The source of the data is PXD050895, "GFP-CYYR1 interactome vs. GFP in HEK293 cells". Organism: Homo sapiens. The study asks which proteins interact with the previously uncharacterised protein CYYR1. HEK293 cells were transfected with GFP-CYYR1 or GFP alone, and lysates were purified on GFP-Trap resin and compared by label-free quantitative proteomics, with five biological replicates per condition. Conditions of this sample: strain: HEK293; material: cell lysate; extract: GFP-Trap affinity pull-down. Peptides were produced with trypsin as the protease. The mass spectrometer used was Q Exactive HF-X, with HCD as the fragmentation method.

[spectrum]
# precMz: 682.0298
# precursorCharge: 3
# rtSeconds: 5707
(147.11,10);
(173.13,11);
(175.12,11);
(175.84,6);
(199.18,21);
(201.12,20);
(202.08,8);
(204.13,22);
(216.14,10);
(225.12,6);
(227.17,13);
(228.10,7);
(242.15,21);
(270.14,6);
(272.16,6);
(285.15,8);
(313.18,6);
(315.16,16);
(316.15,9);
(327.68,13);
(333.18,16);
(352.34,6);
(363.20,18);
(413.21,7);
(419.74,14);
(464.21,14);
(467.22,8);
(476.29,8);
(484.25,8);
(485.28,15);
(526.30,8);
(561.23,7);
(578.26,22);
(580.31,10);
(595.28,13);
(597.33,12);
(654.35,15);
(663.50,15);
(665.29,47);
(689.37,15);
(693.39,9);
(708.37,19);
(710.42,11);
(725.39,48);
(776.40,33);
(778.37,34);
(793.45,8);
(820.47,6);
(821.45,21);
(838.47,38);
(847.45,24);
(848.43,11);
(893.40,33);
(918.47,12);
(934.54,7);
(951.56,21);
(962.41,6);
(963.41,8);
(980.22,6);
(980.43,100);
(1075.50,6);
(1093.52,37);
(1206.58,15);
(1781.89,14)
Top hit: LQNGLQALLISDLSNMEGK, probability 99%
Formula: C87H150N24O30S | Theoretical neutral mass: 2043.0670 Da | Precursor mass error: +0.3 ppm | Bonds covered: 16 of 18 | From protein: Nardilysin (NRDC, O43847) | Position in protein: 118-136 | Taxon: Homo sapiens
Peaks accounted for: y(9) = 980.43 | b(7) = 725.39 | y(6) = 665.29 | b(8) = 838.47 | y(10) = 1093.52 | y(7) = 778.37 | y(8) = 893.40 | y(5) = 578.26 | y(2) = 204.13 | int(LL-CO) = 199.18 | b(9) = 951.56 | b(8)-NH3 = 821.45 | b(2) = 242.15 | int(IS) = 201.12 | b(7)-NH3 = 708.37 | y(3) = 333.18 | y(3)-H2O = 315.16 | b(6) = 654.35 | y(4) = 464.21 | y(11)-NH3(2+) = 595.28 | int(LL) = 227.17 | int(IS-CO) = 173.13 | y(1) = 147.11 | y(3)-NH3 = 316.15 | b(5) = 526.30 | int(NGL) = 285.15 | int(SN) = 202.08 | y(9)-NH3 = 963.41 | y(5)-NH3 = 561.23 | b(4) = 413.21 | b(9)-NH3 = 934.54 | b(8)-H2O = 820.47 | y(10)-H2O = 1075.50 | int(LQA) = 313.18 | y(9)-H2O = 962.41 | b(2)-NH3 = 225.12